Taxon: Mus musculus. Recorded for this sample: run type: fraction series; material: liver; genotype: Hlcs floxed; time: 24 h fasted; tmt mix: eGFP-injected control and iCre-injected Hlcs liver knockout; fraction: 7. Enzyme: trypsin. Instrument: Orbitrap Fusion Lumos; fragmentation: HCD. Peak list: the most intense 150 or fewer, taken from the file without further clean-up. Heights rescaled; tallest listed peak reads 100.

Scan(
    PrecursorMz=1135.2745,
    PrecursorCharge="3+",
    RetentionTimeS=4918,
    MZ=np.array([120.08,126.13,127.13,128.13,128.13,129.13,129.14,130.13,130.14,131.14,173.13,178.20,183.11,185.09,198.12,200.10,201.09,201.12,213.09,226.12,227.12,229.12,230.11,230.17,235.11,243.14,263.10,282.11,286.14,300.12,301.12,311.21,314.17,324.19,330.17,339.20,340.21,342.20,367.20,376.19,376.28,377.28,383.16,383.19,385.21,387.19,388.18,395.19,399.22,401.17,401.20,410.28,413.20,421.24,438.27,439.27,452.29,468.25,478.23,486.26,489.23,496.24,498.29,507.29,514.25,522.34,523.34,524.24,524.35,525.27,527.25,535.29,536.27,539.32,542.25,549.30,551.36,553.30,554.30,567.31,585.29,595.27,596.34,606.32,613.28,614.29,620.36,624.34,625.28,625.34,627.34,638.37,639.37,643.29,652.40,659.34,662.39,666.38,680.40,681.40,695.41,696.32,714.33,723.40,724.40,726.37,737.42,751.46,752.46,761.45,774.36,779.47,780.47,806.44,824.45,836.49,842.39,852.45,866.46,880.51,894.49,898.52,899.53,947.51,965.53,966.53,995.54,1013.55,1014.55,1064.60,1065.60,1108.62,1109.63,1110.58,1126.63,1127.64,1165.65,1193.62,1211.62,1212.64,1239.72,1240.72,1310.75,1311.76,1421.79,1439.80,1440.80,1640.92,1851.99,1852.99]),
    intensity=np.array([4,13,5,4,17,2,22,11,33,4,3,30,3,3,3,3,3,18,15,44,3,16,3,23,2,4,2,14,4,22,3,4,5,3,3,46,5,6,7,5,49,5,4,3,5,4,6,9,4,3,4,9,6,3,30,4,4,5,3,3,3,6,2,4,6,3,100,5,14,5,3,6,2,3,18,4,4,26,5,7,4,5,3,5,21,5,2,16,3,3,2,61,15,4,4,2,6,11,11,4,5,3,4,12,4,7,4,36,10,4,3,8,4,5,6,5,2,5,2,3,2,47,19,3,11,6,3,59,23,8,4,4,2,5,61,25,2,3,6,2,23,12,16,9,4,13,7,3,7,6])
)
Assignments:
* 376.28 = y1 +K[TMT6plex]
* 523.34 = y2 +F
* 638.37 = y3 +D
* 751.46 = y4 +L
* 898.52 = y5 +F
* 1013.55 = y6 +D
* 1126.63 = y7 +L
* 1239.72 = y8 +I
* 620.36 = y8^2
* 1310.75 = y9 +A
* 1439.80 = y10 +E
* 1851.99 = y14
* 229.12 = b2 +EV
* 342.20 = b3 +L
* 567.31 = b5 +PQ
* 680.40 = b6 +L
* 779.47 = b7 +V
* 894.49 = b8 +D
* 965.53 = b9 +A
* 1064.60 = b10 +V
* 1165.65 = b11 +T
* 880.51 = y5-18
* 995.54 = y6-18
* 1108.62 = y7-18
* 1421.79 = y10-18
* 1211.62 = y20-17^2
* 324.19 = b3-18
* 421.24 = b4-18
* 549.30 = b5-18
* 662.39 = b6-18
* 761.45 = b7-18
* 947.51 = b9-18
* 201.12 = a2
* 539.32 = a5
* 652.40 = a6
* 185.09 = PD-28 internal
* 198.12 = PQ-28 internal
* 200.10 = AQ internal
* 201.09 = EA internal
* 213.09 = PD internal
* 226.12 = PQ internal
* 230.11 = QT internal
* 235.11 = DF-28 internal
* 263.10 = DF internal
* 282.11 = PDS-18 internal
* 286.14 = VDA internal
* 300.12 = PDS internal
* 314.17 = LEA internal
* 330.17 = SLE internal
* 339.20 = LPQ internal
* 376.19 = LDF internal
* 385.21 = VDAV internal
* 387.19 = DAVT internal
* 388.18 = TSAQ internal
* 399.22 = LVDA internal
* 401.17 = TPDS internal
* 401.20 = SLEA internal
* 413.20 = PDSL internal
* 438.27 = VLPQ internal
* 452.29 = LPQL internal
* 542.25 = PDSLE internal
* 553.30 = PQLVD internal
* 613.28 = PDSLEA internal
* 624.34 = PQLVDA internal
* 120.08 = imm. F
* 230.17 = intact tag
* 126.13 = tag reporter
* 127.13 = tag reporter
* 128.13 = tag reporter
* 128.13 = tag reporter
* 129.13 = tag reporter
* 129.14 = tag reporter
* 130.13 = tag reporter
* 130.14 = tag reporter
* 131.14 = tag reporter
* 227.12 = PQ internal isotope
* 301.12 = PDS internal isotope
* 340.21 = LPQ internal isotope
* 377.28 = y1 isotope
* 439.27 = VLPQ internal isotope
* 524.35 = y2 isotope
* 554.30 = PQLVD internal isotope
* 614.29 = PDSLEA internal isotope
* 625.34 = PQLVDA internal isotope
* 639.37 = y3 isotope
* 681.40 = b6 isotope
* 752.46 = y4 isotope
* 780.47 = b7 isotope
* 899.53 = y5 isotope
* 966.53 = b9 isotope
* 1014.55 = y6 isotope
* 1065.60 = b10 isotope
* 1109.63 = y7-18 isotope
* 1127.64 = y7 isotope
* 1240.72 = y8 isotope
* 1311.76 = y9 isotope
* 1440.80 = y10 isotope
* 1852.99 = y14 isotope
Best candidate: EVLPQLVDAVTSAQTPDSLEAILDFLDFK[TMT6plex], 99%
Molecular formula: C152[13C]4H248N33[15N]O50
Calculated monoisotopic mass: 3402.8013 Da
Mass error: +0.1 ppm
Backbone bonds with an ion: 20 of 28
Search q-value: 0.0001
Organism: Mus musculus
Order not shown by the fragments: E1-V2, P4-Q5, S12-T15, P16-L19